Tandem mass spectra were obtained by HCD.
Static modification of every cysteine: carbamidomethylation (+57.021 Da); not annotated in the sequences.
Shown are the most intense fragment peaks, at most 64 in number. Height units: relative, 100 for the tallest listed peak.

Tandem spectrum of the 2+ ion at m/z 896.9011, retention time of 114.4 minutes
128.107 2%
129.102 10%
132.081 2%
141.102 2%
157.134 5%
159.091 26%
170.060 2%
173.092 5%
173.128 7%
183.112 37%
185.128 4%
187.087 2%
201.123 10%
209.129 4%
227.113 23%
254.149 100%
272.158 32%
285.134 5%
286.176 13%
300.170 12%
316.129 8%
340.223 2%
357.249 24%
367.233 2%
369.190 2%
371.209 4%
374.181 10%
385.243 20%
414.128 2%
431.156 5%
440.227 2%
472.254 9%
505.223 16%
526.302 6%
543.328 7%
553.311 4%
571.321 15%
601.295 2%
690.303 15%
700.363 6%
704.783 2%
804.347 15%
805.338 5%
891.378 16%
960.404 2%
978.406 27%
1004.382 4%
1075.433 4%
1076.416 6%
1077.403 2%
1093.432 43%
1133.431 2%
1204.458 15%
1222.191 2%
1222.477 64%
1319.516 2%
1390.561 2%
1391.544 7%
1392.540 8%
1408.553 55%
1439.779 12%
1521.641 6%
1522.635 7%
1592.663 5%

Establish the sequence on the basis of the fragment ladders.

The 2+ precursor at m/z 896.9011 corresponds to a neutral mass of 1791.788 Da.

y-ion series, C-terminus onward, starting at 19.018 (water plus a proton):
y2 227.113: +208.095 = maybe A + H; order not shown
y3 374.181: +147.068 = F
y4 505.223: +131.042 = M
y6 690.303: +185.080 = maybe A + N, or G + Q; order not shown
y7 804.347: +114.044 = N
y8 891.378: +87.031 = S
y9 978.406: +87.028 = S
y10 1093.432: +115.026 = D
y11 1222.477: +129.045 = E
y12 1408.553: +186.076 = W
y13 1521.641: +113.088 = L/I
y14 1592.663: +71.022 = A
How far from the last y ion to MH+? 200.13 = maybe L/I + S, or T + V; order not shown

With a proton (1.007) as the starting point, the b ladder from the N-terminus reads:
b2 201.123: +200.116 = maybe L/I + S, or T + V; order not shown
b3 272.158: +71.035 = A
b4 385.243: +113.085 = L/I
b5 571.321: +186.078 = W
b6 700.363: +129.042 = E

So far the sequence reads {200.116}ALWEDSSN{185.080}MF{208.095}, with masses in place of the unread parts. Read L as L or I.

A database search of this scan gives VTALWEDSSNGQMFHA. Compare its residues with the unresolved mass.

VT weighs 200.116, for the gap of 200.116.
GQ weighs 185.080, for the gap of 185.080.
HA weighs 208.096, for the gap of 208.095.
The peptide's calculated mass is 1791.789 Da.

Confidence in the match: 0.99
Assignments: 227.113 -> y2 +HA; 374.181 -> y3 +F; 505.223 -> y4 +M; 690.303 -> y6 +GQ; 804.347 -> y7 +N; 891.378 -> y8 +S; 978.406 -> y9 +S; 1093.432 -> y10 +D; 1222.477 -> y11 +E; 1408.553 -> y12 +W; 704.783 -> y12^2; 1521.641 -> y13 +L; 1592.663 -> y14 +A; 201.123 -> b2 +VT; 272.158 -> b3 +A; 385.243 -> b4 +L; 571.321 -> b5 +W; 700.363 -> b6 +E; 960.404 -> y9-H2O; 1075.433 -> y10-H2O; 1076.416 -> y10-NH3; 1204.458 -> y11-H2O; 1390.561 -> y12-H2O; 1391.544 -> y12-NH3; 183.112 -> b2-H2O; 254.149 -> b3-H2O; 367.233 -> b4-H2O; 553.311 -> b5-H2O; 173.128 -> a2; 357.249 -> a4; 543.328 -> a5; 157.134 -> internal AL-CO; 173.092 -> internal TA; 185.128 -> internal AL; 285.134 -> internal FH; 286.176 -> internal TAL; 300.170 -> internal LW; 316.129 -> internal WE; 371.209 -> internal ALW; 431.156 -> internal WED; 472.254 -> internal TALW; 159.091 -> immonium W; 1392.540 -> y12-NH3 isotope; 1522.635 -> y13 isotope